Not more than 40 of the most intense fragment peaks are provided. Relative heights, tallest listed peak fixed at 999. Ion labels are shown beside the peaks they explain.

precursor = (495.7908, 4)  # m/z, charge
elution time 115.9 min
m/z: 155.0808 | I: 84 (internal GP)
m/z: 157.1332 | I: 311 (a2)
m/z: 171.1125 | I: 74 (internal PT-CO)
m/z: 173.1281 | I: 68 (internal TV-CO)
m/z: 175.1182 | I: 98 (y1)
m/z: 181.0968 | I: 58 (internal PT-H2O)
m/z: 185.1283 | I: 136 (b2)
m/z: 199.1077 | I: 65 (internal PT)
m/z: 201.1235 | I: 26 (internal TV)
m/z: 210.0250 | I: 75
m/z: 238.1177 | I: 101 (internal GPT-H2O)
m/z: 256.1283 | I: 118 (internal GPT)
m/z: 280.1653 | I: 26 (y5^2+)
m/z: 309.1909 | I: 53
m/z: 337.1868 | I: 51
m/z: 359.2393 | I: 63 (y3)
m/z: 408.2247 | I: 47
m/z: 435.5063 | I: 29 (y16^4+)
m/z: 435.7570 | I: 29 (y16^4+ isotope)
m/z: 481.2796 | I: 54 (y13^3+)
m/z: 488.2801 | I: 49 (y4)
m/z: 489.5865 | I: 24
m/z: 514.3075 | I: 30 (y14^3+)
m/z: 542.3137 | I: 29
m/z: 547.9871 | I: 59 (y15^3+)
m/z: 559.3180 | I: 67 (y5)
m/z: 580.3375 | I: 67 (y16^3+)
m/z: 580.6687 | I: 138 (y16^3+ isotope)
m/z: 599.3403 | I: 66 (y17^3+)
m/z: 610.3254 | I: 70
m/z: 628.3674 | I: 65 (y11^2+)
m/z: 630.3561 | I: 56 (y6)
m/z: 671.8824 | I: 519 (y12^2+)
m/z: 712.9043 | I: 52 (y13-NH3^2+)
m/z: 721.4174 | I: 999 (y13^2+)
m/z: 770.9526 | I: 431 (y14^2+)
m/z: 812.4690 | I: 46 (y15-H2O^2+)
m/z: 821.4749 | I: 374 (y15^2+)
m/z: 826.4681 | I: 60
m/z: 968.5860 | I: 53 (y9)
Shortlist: {"LAGPTVVSMRPLKAAEAIR": "99%"}
Modified residues: none
Molecular formula: C87H154N26O24S
Calculated monoisotopic mass: 1979.1350 Da
Error: -0.5 ppm
Share of listed intensity explained: 92%
Cleavages seen: 13 of 18
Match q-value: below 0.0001
Organism: Pseudomonas aeruginosa
Neutral mass: 1979.134 Da
Residues the ladder does not order: L1-A2, M9-R10, P11-K13, A17-I18

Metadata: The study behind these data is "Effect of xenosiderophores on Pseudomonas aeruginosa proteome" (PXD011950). Sample organism: Pseudomonas aeruginosa PAO1. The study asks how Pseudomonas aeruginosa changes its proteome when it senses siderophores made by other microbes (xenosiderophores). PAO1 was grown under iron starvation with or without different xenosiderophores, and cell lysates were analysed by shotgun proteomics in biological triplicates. Recorded for this sample: strain: PAO1; material: cell lysate; medium: iron-starvation medium. Enzyme: trypsin. For these measurements the instrument was Q Exactive.